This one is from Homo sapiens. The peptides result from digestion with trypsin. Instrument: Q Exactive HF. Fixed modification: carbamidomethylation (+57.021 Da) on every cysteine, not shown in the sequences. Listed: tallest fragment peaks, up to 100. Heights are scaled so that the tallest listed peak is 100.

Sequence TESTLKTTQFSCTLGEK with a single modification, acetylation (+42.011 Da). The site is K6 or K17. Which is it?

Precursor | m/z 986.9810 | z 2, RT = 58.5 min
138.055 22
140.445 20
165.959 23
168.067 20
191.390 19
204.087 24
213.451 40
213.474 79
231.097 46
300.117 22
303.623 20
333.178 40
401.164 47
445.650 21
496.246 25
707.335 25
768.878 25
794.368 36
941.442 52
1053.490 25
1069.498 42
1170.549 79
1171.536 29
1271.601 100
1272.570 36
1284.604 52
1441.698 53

Judged by y8 at 941.442, y10 at 1170.549 and y11 at 1271.601, the fit is to K6 and not to K17. The site is K6, that is, TESTLK[Acetyl]TTQFSCTLGEK.

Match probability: 99%
Annotation: y11 = 1271.601; y10 = 1170.549; y12 = 1441.698; y8 = 941.442; b4-H2O = 401.164; b2 = 231.097; y9 = 1069.498; y3 = 333.178; y7 = 794.368; y13-H2O++ = 768.878; y6 = 707.335; b3-H2O = 300.117